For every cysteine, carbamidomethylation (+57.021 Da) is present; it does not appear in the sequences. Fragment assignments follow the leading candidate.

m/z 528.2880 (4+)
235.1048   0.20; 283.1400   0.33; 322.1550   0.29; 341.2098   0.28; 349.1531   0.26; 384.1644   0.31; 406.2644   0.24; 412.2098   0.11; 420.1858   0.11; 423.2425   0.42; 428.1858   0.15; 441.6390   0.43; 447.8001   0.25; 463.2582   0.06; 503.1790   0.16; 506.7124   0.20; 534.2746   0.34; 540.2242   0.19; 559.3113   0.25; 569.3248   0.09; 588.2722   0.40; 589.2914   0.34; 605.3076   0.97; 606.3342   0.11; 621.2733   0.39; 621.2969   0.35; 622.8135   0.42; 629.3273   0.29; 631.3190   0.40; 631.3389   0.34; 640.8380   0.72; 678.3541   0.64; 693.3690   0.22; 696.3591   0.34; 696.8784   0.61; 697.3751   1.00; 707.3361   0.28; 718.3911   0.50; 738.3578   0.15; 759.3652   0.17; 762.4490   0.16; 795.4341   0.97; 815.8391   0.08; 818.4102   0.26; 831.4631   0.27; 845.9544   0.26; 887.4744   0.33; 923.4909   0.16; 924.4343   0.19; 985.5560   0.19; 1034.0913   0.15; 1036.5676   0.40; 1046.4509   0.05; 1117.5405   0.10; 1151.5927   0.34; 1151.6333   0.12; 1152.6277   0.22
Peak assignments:
m/z 420.1858: internal SFNA
m/z 534.2746: b(5)
m/z 559.3113: y(5)
m/z 588.2722: b(6)-NH3
m/z 605.3076: b(6)
m/z 631.3389: y(11)-H2O^2
m/z 678.3541: y(6)-H2O
m/z 696.3591: y(6)
m/z 696.8784: y(12)^2
m/z 697.3751: y(12)^2 13C
m/z 718.3911: b(7)
m/z 795.4341: y(7)
m/z 831.4631: b(8)
m/z 845.9544: y(15)^2
m/z 923.4909: y(8)
m/z 1036.5676: y(9)
m/z 1151.5927: y(10)
Hits: {"GKSFNAILQDIQVHPVTDK": "very strong"}
Modified residues: none
Monoisotopic mass: 2109.1219 Da
Share of listed intensity explained: 45%
Backbone bonds with an ion: 11 of 18
Source protein: Large ribosomal subunit protein bL25 (rplY, A5FKV4)
Location: 67-85
Observed mass: 2109.123 Da
Order not shown by the fragments: G1-F4, P15-K19

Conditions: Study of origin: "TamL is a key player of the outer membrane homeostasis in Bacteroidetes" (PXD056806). The sample comes from Flavobacterium johnsoniae. Proteins were digested with trypsin. Spectra were acquired on timsTOF Pro.